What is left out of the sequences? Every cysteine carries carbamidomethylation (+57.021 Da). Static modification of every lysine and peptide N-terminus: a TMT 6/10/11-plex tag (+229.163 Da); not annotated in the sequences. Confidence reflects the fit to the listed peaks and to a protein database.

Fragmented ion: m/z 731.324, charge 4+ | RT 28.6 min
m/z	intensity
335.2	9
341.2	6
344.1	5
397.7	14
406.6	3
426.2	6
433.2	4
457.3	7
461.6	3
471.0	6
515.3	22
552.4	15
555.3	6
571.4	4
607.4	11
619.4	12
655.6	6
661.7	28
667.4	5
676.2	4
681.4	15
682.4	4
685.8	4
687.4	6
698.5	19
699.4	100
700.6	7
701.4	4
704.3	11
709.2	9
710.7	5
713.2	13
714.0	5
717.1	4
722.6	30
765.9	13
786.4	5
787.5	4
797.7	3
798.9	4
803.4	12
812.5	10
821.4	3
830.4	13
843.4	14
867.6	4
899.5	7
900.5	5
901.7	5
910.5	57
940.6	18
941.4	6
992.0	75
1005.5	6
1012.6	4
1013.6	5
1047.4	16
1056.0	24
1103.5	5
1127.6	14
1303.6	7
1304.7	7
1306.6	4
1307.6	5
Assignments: y3 (426.2), y9^2+ (571.4), y11^2+ (709.2), y12^2+ (765.9), y13^2+ (830.4), y14^2+ (910.5), y14^3+ (607.4), y15^2+ (992.0), y15^3+ (661.7), y16^2+ (1056.0), y16^3+ (704.3), y19^3+ (803.4), y21^2+ (1303.6), b3 (515.3), b5 (699.4), b6 (812.5), b7 (940.6), b8^2+ (552.4), b5-H2O (681.4), b5-H2O isotope (682.4), b7 isotope (941.4)
Best hit: SPTPSLQYCENCDTHFQDSNHR - secure, 99%
PTMs: only the fixed ones; Matched intensity: 60%; Bonds covered: 11 of 21; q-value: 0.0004; Protein: G patch domain and ankyrin repeat-containing protein 1 (GPANK1, O95872); Location: 210-231; Order not shown by the fragments: P2-T3, P4-S5, C12-D13, T14-S19, N20-R22

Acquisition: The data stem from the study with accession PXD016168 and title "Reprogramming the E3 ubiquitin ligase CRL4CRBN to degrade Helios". The sample analysed here came from Homo sapiens. Digestion protease: trypsin. The mass spectrometer used was Orbitrap Fusion Lumos, with CID as the fragmentation method. Low-resolution MS/MS; allow 0.5 m/z on fragment masses.